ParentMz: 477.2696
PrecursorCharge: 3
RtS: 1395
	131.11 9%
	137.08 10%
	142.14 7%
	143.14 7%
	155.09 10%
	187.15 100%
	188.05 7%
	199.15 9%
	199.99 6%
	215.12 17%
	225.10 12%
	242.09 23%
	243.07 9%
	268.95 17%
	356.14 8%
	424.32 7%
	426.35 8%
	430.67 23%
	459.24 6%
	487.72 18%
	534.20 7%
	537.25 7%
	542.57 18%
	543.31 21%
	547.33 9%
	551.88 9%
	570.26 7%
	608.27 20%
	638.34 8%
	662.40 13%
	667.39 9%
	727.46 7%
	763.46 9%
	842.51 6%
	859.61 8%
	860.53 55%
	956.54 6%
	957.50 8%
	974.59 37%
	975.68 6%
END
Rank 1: TIIQNPTDQQK[Label:13C(6)15N(2)]K[Label:13C(6)15N(2)]
Estimated confidence: very strong, 99%
Other possibilities: none
PTMs: a heavy SILAC label on K11 and a heavy SILAC label on K12
Chemical formula: C48[13C]12H104N14[15N]4O21
Mass error: -2.6 ppm
Intensity explained: 64%
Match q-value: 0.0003
Measured neutral mass: 1428.787 Da
Residues the ladder does not order: T1-I2, Q9-K11
Marked peaks: 155.09 [y1] | 547.33 [y4] | 662.40 [y5] | 763.46 [y6] | 860.53 [y7] | 430.67 [y7²⁺] | 974.59 [y8] | 487.72 [y8²⁺] | 551.88 [y9²⁺] | 608.27 [y10²⁺] | 215.12 [b2] | 667.39 [b6] | 638.34 [b11²⁺] | 137.08 [y1-H2O] | 842.51 [y7-H2O] | 956.54 [y8-H2O] | 957.50 [y8-NH3] | 187.15 [a2] | 975.68 [y8 M+1]

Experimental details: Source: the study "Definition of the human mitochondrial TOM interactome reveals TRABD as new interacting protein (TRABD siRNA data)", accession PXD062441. organism=Homo sapiens. The sample: strain: HEK293 Flp-In T-REx; material: whole cell lysate; medium: SILAC DMEM high glucose with 10% dialyzed FBS; time: 72 h after siRNA transfection; silac mix: TRABD siRNA versus non-targeting siRNA. For digestion, trypsin was used. Instrument: Orbitrap Ascend (fragmentation by HCD). The fragment scans are low resolution (about ±0.5 m/z).